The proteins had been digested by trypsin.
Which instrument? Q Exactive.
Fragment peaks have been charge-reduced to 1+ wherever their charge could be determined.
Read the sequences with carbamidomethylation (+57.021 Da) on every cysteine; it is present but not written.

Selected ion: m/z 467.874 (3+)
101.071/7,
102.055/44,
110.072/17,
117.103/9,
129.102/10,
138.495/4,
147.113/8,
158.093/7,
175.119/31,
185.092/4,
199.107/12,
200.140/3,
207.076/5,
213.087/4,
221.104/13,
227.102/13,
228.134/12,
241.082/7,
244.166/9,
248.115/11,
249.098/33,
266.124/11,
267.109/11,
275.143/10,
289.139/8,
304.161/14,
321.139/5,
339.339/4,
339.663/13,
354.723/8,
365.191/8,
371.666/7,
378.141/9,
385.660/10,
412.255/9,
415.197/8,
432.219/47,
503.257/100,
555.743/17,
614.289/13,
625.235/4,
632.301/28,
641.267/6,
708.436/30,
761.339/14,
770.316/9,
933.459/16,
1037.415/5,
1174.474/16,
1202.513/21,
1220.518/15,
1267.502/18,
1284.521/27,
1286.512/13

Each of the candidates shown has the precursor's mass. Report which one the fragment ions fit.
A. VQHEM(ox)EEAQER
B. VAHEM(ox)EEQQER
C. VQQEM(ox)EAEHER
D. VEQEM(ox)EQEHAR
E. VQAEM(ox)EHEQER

A
Series b and y, matched ions: 14 for A, 3 for B, 4 for C, 1 for D and 5 for E.

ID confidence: 0.99
Labelled peaks: y1 +R 175.119; y2 +E 304.161; y3 +Q 432.219; y4 +A 503.257; y5 +E 632.301; y6 +E 761.339; y8 +EM(ox) 1037.415; y9 +H 1174.474; b2 +VQ 228.134; b3 +H 365.191; b5 +EM(ox) 641.267; b5(2+) 321.139; b6 +E 770.316; b6(2+) 385.660; y1-17 158.093; y3-17 415.197; y5-18 614.289; y10-18 1284.521; a2 200.140; int(HE-18) 249.098; int(QH) 266.124; int(HE) 267.109; imm Q 101.071; imm E 102.055; imm H 110.072